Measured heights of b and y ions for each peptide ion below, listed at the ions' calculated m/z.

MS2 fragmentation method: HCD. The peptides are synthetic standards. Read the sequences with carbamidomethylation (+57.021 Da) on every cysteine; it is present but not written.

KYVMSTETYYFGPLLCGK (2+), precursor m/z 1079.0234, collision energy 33
(147.113,0.120) "y1";
(204.134,0.290) "y2";
(292.166,0.190) "b2";
(364.165,0.880) "y3";
(391.234,0.370) "b3";
(477.249,0.440) "y4";
(522.274,0.260) "b4";
(687.386,0.620) "y6";
(744.407,1.000) "y7";
(839.397,0.110) "b7";
(891.476,0.690) "y8";
(940.444,0.090) "b8";
(1054.539,0.550) "y9";
(1103.508,0.250) "b9";
(1217.602,0.250) "y10";
(1266.571,0.270) "b10";
(1318.650,0.120) "y11";
(1413.640,0.090) "b11";
(1447.693,0.080) "y12";
(1470.661,0.080) "b12";
(1635.772,0.120) "y14"

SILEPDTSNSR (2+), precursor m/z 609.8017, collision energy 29
(175.119,0.010) "y1";
(201.123,0.320) "b2";
(314.207,0.180) "b3";
(388.680,0.270) "y7^2";
(443.250,0.060) "b4";
(463.226,0.030) "y4";
(564.274,0.160) "y5";
(679.301,0.050) "y6";
(776.353,1.000) "y7";
(905.396,0.180) "y8";
(1018.480,0.210) "y9"

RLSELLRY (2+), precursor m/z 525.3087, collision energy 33
(182.081,0.333) "y1";
(434.772,1.000) "b7^2";
(486.267,0.667) "b4";
(564.350,0.333) "y4";
(599.351,1.000) "b5";
(712.435,0.667) "b6";
(780.425,0.667) "y6";
(893.509,0.333) "y7"

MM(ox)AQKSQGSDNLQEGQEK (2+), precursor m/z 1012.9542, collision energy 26
(276.155,0.184) "y2";
(279.083,0.276) "b2";
(350.120,0.195) "b3";
(461.235,0.586) "y4";
(478.179,0.356) "b4";
(590.278,0.437) "y5";
(606.274,0.161) "b5";
(693.306,0.138) "b6";
(718.337,0.253) "y6";
(774.368,0.103) "y14^2";
(821.364,0.230) "b7";
(831.421,0.092) "y7";
(838.398,0.103) "y15^2";
(873.916,0.471) "y16^2";
(878.386,0.092) "b8";
(939.901,0.161) "b17^2";
(945.464,0.437) "y8";
(947.434,0.115) "y17^2";
(1060.491,0.092) "y9";
(1080.445,0.218) "b10";
(1147.523,0.149) "y10";
(1204.544,0.506) "y11";
(1307.572,0.115) "b12";
(1332.603,0.115) "y12";
(1419.635,1.000) "y13";
(1435.630,0.138) "b13";
(1547.730,0.276) "y14";
(1564.673,0.195) "b14"

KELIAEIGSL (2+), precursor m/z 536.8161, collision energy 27
(132.102,0.870) "y1";
(219.134,0.870) "y2";
(258.145,0.610) "b2";
(276.155,0.380) "y3";
(342.700,0.040) "b6^2";
(371.229,0.380) "b3";
(389.239,0.290) "y4";
(399.242,0.080) "b7^2";
(427.753,0.100) "b8^2";
(471.269,0.070) "b9^2";
(484.313,0.490) "b4";
(518.282,0.080) "y5";
(555.350,0.260) "b5";
(589.319,0.150) "y6";
(684.393,1.000) "b6";
(702.403,0.020) "y7";
(797.477,0.790) "b7";
(854.498,0.680) "b8";
(941.530,0.550) "b9"

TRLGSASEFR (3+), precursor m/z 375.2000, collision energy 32
(175.119,0.290) "y1";
(258.156,0.180) "b2";
(269.635,0.020) "y4^2";
(322.187,1.000) "y2";
(371.240,0.040) "b3";
(428.262,0.250) "b4";
(451.230,0.370) "y3";
(511.773,0.010) "y9^2";
(515.294,0.450) "b5";
(538.262,0.750) "y4";
(586.331,0.200) "b6";
(609.299,0.120) "y5";
(673.363,0.030) "b7";
(696.331,0.020) "y6";
(753.353,0.010) "y7"

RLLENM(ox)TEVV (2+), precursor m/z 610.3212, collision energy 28
(118.086,0.080) "y1";
(217.155,0.270) "y2";
(270.192,0.020) "b2";
(383.277,0.090) "b3";
(387.202,0.170) "b6^2";
(437.726,0.110) "b7^2";
(447.245,0.020) "y4";
(502.247,0.080) "b8^2";
(512.319,0.110) "b4";
(551.782,0.040) "b9^2";
(626.362,0.130) "b5";
(773.397,0.200) "b6";
(874.445,0.170) "b7";
(1003.488,1.000) "b8";
(1102.556,0.190) "b9"

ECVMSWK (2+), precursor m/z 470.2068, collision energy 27
(147.113,0.190) "y1";
(290.081,0.140) "b2";
(325.670,0.040) "y5^2";
(333.192,0.250) "y2";
(389.149,0.030) "b3";
(405.685,0.060) "y6^2";
(420.224,0.830) "y3";
(551.265,1.000) "y4";
(650.333,0.720) "y5";
(810.364,0.070) "y6"